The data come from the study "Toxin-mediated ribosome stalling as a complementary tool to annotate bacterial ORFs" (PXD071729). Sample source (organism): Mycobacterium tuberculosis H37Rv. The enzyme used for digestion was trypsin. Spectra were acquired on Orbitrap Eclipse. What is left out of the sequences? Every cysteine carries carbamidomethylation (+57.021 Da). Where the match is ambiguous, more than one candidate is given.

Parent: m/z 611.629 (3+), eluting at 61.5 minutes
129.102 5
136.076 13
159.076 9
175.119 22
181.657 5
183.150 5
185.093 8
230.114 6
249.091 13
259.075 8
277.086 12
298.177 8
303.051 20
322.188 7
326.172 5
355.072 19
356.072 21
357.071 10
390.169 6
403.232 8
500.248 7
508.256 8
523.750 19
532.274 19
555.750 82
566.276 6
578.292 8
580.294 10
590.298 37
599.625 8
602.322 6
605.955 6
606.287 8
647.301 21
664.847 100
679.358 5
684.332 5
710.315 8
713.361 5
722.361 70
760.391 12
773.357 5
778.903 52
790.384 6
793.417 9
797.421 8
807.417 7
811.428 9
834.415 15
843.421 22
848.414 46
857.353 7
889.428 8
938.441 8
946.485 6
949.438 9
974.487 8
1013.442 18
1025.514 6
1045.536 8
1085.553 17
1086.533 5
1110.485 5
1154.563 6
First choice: M[Oxidation]EIDSRPVEIDEVER (high, 99%)
Mods: oxidation on M1
Molecular formula: C75H125N21O30S
Matched intensity: 50%
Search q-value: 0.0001
Source protein: Chaperone protein ClpB (clpB, P9WPD1)
Protein positions: 404-418
Organism: Mycobacterium tuberculosis
Neutral mass: 1831.865 Da
Residues whose order the peaks leave open: S5-R6, P7-V8, V13-E14
Marked peaks:
129.102 5 unknown
136.076 13 unknown
159.076 9 unknown
175.119 22 y1
181.657 5 unknown
183.150 5 unknown
185.093 8 unknown
230.114 6 unknown
249.091 13 a2
259.075 8 b2-H2O
277.086 12 b2
298.177 8 unknown
303.051 20 unknown
322.188 7 unknown
326.172 5 b3-CH4SO
355.072 19 unknown
356.072 21 unknown
357.071 10 unknown
390.169 6 b3
403.232 8 y3
500.248 7 unknown
508.256 8 unknown
523.750 19 unknown
532.274 19 y4
555.750 82 unknown
566.276 6 unknown
578.292 8 unknown
580.294 10 unknown
590.298 37 p-CH4SO 3+
599.625 8 unknown
602.322 6 unknown
605.955 6 p-NH3 3+
606.287 8 p-NH3 3+ M+1
647.301 21 y5
664.847 100 y11 2+
679.358 5 unknown
684.332 5 b6-CH4SO
710.315 8 unknown
713.361 5 y12-H2O 2+
722.361 70 y12 2+
760.391 12 y6
773.357 5 unknown
778.903 52 y13 2+
790.384 6 unknown
793.417 9 unknown
797.421 8 unknown
807.417 7 unknown
811.428 9 unknown
834.415 15 y14-H2O 2+
843.421 22 y14 2+
848.414 46 unknown
857.353 7 unknown
889.428 8 y7
938.441 8 unknown
946.485 6 unknown
949.438 9 unknown
974.487 8 unknown
1013.442 18 unknown
1025.514 6 unknown
1045.536 8 unknown
1085.553 17 y9
1086.533 5 unknown
1110.485 5 unknown
1154.563 6 unknown
Probably mixed in: IPGVM[Oxidation]GSDEFR/2 at m/z 612.29, with 322.188 = y2, 710.315 = y6, 773.357 = b8, 857.353 = y7, 1013.442 = y9, 1110.485 = y10